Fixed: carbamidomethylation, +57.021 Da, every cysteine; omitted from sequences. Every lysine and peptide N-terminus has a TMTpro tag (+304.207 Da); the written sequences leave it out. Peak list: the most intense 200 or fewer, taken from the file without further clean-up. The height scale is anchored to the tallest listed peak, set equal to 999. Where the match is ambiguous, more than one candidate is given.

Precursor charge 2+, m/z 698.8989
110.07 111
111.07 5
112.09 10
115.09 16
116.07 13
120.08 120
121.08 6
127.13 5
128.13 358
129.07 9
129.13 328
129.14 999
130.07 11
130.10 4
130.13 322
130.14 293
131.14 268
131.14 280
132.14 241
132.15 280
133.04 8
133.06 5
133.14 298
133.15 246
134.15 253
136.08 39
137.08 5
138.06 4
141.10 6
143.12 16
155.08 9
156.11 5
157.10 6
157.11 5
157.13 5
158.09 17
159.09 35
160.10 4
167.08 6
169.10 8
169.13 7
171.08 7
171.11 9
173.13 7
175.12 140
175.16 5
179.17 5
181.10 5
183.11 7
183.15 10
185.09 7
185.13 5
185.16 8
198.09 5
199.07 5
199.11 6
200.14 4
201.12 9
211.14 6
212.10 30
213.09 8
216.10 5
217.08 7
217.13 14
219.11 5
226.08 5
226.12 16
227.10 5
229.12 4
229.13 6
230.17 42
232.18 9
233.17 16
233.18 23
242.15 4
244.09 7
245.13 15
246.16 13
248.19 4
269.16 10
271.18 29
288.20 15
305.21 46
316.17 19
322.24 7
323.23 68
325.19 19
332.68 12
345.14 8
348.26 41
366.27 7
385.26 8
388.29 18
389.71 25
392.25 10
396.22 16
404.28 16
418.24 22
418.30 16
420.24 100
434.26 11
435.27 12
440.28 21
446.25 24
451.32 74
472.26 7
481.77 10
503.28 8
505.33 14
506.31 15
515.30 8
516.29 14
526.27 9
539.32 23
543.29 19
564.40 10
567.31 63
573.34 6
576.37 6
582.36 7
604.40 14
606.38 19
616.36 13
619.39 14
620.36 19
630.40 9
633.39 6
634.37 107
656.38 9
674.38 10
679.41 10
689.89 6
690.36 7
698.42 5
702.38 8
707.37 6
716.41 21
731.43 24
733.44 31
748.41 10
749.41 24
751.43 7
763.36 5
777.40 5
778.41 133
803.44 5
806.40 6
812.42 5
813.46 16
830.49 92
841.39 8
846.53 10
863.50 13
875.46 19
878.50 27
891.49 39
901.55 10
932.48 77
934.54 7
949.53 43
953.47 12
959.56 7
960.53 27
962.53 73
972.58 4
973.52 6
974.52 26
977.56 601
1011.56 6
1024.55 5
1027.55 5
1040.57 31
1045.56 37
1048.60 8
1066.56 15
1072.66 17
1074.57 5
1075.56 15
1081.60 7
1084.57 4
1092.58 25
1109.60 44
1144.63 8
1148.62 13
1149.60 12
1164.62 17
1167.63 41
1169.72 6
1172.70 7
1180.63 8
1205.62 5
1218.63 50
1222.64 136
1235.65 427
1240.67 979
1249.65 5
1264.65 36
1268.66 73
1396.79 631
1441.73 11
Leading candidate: DFPNLAFIR
P(correct): 0.99
Lower-ranked matches: none found
Mods: only the fixed ones; Calculated monoisotopic mass: 1395.7835 Da; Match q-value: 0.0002; Source protein: Prolargin (Prelp, Q9EQP5); Position in protein: 259-267; Observed mass: 1395.783 Da
What each peak is:
  129.14 tag reporter
  1396.79 precursor
  977.56 y8
  128.13 tag reporter
  129.13 tag reporter
  130.13 tag reporter
  133.14 tag reporter
  130.14 tag reporter
  131.14 tag reporter
  132.15 tag reporter
  131.14 tag reporter
  134.15 tag reporter
  133.15 tag reporter
  132.14 tag reporter
  175.12 y1
  778.41 b4
  120.08 Imm-F
  420.24 b1
  830.49 y7
  962.53 b6
  567.31 b2
  305.21 intact tag
  1109.60 b7
  891.49 b5
  733.44 y6
  271.18 y2-NH3
  960.53 y8-NH3
  539.32 a2
  418.24 y3-NH3
  716.41 y6-NH3
  543.29 int. PNLAF
  325.19 int. PNL
  158.09 y1-NH3
  813.46 y7-NH3
  396.22 int. PNLA
  288.20 y2
  506.31 y4
  619.39 y5
  863.50 a5
  435.27 y3
  392.25 a1
  112.09 Imm-R-NH3
  656.38 int. PNLAFI
  1081.60 a7
  934.54 a6
  472.26 int. FPNL
  689.89 precursor-H2O++
  121.08 Imm-F iso1
  127.13 tag reporter
  157.11 y1-H2O

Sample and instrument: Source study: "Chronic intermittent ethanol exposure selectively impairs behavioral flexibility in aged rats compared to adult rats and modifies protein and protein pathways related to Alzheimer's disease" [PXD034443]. The sample was obtained from Rattus norvegicus. Sample conditions: material: hippocampus; time: aged (70 weeks old at start); tmt mix: ethanol gavage and water gavage rats; fraction: 11. Proteolysis: trypsin. MS instrument: Q Exactive HF.